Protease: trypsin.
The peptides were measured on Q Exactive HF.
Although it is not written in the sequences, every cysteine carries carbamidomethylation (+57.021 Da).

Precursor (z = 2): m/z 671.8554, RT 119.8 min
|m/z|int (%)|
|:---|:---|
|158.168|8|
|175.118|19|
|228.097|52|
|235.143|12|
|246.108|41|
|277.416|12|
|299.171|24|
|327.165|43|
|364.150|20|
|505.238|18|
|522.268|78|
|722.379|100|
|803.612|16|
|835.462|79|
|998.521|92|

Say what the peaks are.
175.118 y1
228.097 b3-18
246.108 b3
327.165 b4-18
505.238 y4-17
522.268 y4
722.379 b7
835.462 y7
998.521 y8

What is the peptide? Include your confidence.
1. SGTVYITVPYSR, probability 0.99

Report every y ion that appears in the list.
y1, y4, y7 and y8.

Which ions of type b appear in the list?
b3 and b7.

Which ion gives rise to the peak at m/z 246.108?
The peak at m/z 246.108 belongs to b3, i.e. the first 3 residues (SGT), charge 1+.

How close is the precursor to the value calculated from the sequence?
Against the calculated m/z of 671.8537, the error is +2.5 ppm.